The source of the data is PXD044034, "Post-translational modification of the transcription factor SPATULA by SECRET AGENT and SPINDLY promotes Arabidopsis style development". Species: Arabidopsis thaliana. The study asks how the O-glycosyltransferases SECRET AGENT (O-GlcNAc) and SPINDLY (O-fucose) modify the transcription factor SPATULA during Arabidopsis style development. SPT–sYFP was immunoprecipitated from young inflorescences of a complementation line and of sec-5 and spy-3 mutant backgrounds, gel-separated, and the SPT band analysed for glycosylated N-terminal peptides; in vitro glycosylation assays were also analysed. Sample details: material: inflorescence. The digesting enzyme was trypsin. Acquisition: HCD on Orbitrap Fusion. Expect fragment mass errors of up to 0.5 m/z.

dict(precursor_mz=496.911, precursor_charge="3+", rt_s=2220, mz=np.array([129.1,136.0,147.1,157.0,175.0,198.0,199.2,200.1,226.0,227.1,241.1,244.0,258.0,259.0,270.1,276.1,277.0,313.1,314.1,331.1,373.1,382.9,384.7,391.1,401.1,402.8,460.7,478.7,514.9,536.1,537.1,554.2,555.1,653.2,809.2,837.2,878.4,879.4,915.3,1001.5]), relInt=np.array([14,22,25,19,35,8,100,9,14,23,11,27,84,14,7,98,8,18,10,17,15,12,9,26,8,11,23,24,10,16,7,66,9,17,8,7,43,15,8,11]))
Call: LISSSSSSSVYDTR 99%
PTMs: none
Formula: C61H101N17O26
Calculated monoisotopic mass: 1487.7104 Da
Intensity explained: 49%
Observed mass: 1487.711 Da
Annotation: 175.0: y1, 276.1: y2, 391.1: y3, 554.2: y4, 653.2: y5, 1001.5: y9, 227.1: b2, 401.1: b4, 157.0: y1-H2O, 199.2: a2, 373.1: y3-H2O or a4, 136.0: immonium Y, 555.1: y4 isotope